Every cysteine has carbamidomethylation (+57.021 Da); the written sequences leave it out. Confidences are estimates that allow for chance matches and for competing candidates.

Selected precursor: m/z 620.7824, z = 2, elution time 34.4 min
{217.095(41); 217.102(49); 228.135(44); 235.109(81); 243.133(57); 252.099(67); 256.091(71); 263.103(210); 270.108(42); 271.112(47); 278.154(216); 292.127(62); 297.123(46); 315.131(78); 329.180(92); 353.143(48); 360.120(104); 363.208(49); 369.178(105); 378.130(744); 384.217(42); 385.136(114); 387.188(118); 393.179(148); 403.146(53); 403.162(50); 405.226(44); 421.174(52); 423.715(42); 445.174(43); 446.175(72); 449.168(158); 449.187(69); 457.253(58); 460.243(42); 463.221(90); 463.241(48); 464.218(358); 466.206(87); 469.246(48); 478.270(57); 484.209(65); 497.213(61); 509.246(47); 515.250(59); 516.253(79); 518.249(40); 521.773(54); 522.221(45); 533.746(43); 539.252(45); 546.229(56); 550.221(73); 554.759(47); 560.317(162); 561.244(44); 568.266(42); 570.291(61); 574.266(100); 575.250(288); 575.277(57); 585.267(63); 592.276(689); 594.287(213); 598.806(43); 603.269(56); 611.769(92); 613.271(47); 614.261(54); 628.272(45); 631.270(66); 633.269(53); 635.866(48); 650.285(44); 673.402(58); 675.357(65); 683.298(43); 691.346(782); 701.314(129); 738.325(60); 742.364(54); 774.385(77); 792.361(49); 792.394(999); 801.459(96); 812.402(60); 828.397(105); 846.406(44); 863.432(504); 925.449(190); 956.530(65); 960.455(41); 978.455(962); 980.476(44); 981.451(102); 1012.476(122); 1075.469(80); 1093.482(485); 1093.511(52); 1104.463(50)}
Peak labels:
mz,ion
278.154,y2 +MK
393.179,y3 +D
464.218,y4 +A
592.276,y5 +Q
691.346,y6 +V
792.394,y7 +T
863.432,y8 +A
978.455,y9 +D
1093.482,y10 +D
263.103,b2 +FD
378.130,b3 +D
449.168,b4 +A
550.221,b5 +T
574.266,y5-H2O
575.250,y5-NH3
774.385,y7-H2O
846.406,y8-NH3
960.455,y9-H2O
1075.469,y10-H2O
360.120,b3-H2O
631.270,b6-H2O
235.109,a2
421.174,a4
522.221,a5
611.769,p-H2O^2
228.135,VQ internal
315.131,QAD internal
329.180,TVQ internal
387.188,DATV internal
403.146,DDAT internal
Peptide call: FDDATVQADMK
Estimated confidence: confident
Next best: none close
Modified residues: none | Elemental formula: C52H81N13O20S | Mass error: +4.9 ppm | Share of listed intensity explained: 63% | Cleavages seen: 9 of 10 | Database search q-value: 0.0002 | Measured neutral mass: 1239.550 Da

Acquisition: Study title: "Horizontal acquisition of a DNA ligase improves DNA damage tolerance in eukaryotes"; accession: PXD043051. Organism of origin: Adineta vaga. Recorded for this sample: material: whole animal soluble protein extract. Digest: trypsin. Run on timsTOF Pro.